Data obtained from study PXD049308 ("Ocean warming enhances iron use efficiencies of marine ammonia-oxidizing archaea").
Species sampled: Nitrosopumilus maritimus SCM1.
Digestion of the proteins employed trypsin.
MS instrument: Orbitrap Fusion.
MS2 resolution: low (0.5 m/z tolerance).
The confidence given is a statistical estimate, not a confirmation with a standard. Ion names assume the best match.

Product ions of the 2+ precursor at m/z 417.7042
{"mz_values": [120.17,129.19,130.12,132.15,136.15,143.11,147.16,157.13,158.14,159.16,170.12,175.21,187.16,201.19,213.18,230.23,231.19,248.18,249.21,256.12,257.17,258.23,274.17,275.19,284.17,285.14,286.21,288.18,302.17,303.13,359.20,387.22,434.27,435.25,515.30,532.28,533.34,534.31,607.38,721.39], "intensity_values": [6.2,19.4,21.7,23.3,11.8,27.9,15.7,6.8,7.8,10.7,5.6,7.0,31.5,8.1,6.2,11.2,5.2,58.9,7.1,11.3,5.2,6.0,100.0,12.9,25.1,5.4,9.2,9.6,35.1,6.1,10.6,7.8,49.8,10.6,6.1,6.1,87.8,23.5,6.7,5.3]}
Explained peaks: y1-H2O (129.19); y1-NH3 (130.12); y1 (147.16); imm. W (159.16); y2-H2O (230.23); y2 (248.18); y5-H2O++ (258.23); a2 (274.17); b2-H2O (284.17); b2 (302.17); y3-H2O (359.20); y4 (434.27); y4 isotope (435.25); y5-H2O (515.30); y5 (533.34); y5 isotope (534.31)
Hits:
  DWVGETK, probability 0.99
Precursor error: +2.3 ppm; Intensity explained: 67%; Bond coverage: 4 of 6; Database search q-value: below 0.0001; From protein: ATP phosphoribosyltransferase (Nmar_1559, A9A5X7); Species: Nitrosopumilus maritimus; Order taken from the database: D1-W2, G4-E5